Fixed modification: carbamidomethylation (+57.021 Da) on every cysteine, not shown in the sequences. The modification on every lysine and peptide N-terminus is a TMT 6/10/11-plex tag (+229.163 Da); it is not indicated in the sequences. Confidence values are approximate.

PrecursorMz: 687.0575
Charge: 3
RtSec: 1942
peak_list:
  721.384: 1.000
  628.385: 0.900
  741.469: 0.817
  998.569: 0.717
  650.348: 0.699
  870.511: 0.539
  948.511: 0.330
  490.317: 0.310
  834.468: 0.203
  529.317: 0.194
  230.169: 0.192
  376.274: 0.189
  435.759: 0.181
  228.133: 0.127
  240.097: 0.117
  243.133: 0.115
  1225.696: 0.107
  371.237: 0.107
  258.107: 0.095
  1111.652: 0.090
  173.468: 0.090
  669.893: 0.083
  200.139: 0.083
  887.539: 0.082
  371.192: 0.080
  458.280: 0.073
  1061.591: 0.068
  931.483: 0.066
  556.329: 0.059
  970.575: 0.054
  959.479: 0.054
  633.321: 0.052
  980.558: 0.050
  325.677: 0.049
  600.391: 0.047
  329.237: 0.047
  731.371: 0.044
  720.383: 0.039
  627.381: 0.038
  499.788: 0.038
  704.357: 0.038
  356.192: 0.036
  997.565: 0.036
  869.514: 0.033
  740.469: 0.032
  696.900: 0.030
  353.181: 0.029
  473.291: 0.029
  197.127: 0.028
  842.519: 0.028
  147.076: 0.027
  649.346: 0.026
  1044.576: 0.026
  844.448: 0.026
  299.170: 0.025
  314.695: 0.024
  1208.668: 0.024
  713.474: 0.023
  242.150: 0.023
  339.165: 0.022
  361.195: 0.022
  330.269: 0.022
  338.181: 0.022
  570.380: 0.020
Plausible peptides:
1. VEAVLEQINIACNK [99%]
Molecular formula: C84[13C]8H157N21[15N]2O27S
Matched intensity: 87%
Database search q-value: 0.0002
Observed mass: 2058.151 Da
Stretches of unproven order: none
Explained peaks:
* 376.274 = y1
* 490.317 = y2
* 650.348 = y3
* 325.677 = y3²⁺
* 721.384 = y4
* 361.195 = y4²⁺
* 834.468 = y5
* 948.511 = y6
* 1061.591 = y7
* 329.237 = b1
* 458.280 = b2
* 529.317 = b3
* 628.385 = b4
* 741.469 = b5
* 870.511 = b6
* 998.569 = b7
* 1111.652 = b8
* 1225.696 = b9
* 473.291 = y2-NH3
* 633.321 = y3-NH3
* 704.357 = y4-NH3
* 931.483 = y6-NH3
* 1044.576 = y7-NH3
* 980.558 = b7-H2O
* 1208.668 = b9-NH3
* 600.391 = a4
* 713.474 = a5
* 842.519 = a6
* 970.575 = a7
* 200.139 = int(IN-CO)
* 228.133 = int(IN)
* 240.097 = int(EQ-H2O)
* 242.150 = int(QI)
* 243.133 = int(LE)
* 258.107 = int(EQ)
* 299.170 = int(NIA)
* 353.181 = int(LEQ-H2O)
* 356.192 = int(QIN)
* 371.192 = int(LEQ)
* 230.169 = cleaved tag

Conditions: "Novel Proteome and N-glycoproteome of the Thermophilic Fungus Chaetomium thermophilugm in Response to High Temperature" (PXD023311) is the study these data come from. Source species: Thermochaetoides thermophila. Conditions of this sample: strain: CGMCC 3.17990; material: mycelium; medium: CCM medium; time: 3 days growth; temperature: 30, 50 and 55 °C mixed in one TMT set; fraction: 14. Proteins were subjected to digestion with trypsin. The instrument was Q Exactive Plus, and the fragmentation method was HCD.